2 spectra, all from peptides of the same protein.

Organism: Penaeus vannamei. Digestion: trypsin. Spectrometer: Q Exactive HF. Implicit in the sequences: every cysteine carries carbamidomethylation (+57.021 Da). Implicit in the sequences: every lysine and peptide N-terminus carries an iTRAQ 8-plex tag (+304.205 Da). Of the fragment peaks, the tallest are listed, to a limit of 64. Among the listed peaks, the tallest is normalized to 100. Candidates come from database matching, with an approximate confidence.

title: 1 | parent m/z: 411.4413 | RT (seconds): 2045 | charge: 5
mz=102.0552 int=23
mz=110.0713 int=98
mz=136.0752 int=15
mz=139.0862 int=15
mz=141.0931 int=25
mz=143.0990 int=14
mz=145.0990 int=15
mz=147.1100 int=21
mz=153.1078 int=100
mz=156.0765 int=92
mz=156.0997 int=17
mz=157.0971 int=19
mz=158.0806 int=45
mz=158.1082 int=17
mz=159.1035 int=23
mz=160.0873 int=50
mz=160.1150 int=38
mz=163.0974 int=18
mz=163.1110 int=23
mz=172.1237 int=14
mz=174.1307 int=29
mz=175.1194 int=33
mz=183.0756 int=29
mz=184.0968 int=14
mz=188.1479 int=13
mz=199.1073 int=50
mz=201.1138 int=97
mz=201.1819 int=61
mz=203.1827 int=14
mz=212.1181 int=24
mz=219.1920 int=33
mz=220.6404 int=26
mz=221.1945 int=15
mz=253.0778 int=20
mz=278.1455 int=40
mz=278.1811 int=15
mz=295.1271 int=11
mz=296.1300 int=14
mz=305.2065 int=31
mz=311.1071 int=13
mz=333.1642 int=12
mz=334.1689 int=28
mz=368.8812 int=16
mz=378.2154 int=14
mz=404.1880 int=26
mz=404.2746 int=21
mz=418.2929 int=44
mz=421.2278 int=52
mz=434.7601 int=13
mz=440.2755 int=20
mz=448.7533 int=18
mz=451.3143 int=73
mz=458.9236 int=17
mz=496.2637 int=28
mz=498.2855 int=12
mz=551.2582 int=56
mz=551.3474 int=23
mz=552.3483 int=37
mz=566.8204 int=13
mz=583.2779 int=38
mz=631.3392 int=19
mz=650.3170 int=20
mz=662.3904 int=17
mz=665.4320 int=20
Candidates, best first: {"LHGFHVHELEVK": 0.99}
What each peak is: 451.3143 [y(1)]; 418.2929 [b(1)]; 278.1811 [b(2)++]; 448.7533 [b(5)++]; 498.2855 [b(6)++]; 566.8204 [b(7)++]; 378.2154 [b(7)+++]; 631.3392 [b(8)++]; 421.2278 [b(8)+++]; 458.9236 [b(9)+++]; 662.3904 [y(3)-NH3]; 102.0552 [imm. E]; 110.0713 [imm. H]

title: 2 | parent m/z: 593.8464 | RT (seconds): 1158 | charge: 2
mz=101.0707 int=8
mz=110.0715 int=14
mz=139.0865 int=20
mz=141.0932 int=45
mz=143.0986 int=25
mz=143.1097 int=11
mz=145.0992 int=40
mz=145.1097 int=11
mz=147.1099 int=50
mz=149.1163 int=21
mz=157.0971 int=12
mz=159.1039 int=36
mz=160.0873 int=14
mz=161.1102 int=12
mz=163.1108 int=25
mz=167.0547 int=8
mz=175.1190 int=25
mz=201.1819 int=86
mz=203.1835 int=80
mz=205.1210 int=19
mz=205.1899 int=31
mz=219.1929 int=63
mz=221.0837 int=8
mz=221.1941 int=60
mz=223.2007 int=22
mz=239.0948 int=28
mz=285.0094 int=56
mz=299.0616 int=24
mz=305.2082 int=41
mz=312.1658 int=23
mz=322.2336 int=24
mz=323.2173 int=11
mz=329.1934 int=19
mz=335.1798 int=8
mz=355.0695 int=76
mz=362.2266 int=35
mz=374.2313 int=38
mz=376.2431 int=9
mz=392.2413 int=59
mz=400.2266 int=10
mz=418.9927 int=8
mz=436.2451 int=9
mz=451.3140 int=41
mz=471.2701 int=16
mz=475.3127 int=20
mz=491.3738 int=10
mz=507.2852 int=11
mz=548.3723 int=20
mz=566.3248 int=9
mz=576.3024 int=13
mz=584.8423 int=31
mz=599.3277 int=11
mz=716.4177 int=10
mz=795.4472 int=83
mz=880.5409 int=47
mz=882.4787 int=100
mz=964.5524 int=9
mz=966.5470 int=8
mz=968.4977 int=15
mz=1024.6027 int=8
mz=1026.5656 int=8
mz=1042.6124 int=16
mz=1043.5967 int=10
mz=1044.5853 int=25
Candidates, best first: {"SPVQAAPGR": 0.99}
What each peak is: 175.1190 [y(1)]; 329.1934 [y(3)]; 400.2266 [y(4)]; 471.2701 [y(5)]; 599.3277 [y(6)]; 795.4472 [y(8)]; 392.2413 [b(1)]; 716.4177 [b(4)]; 312.1658 [y(3)-NH3]; 584.8423 [prec-H2O++]; 101.0707 [imm. Q]

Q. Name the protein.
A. Copper/zinc superoxide dismutase isoform 4 (C7M84_005612, A0A423TH92).

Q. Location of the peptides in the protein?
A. SPVQAAPGR (444-452), LHGFHVHELEVK (525-536).

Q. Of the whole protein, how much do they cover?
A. Covered residues: 21/645 (3%).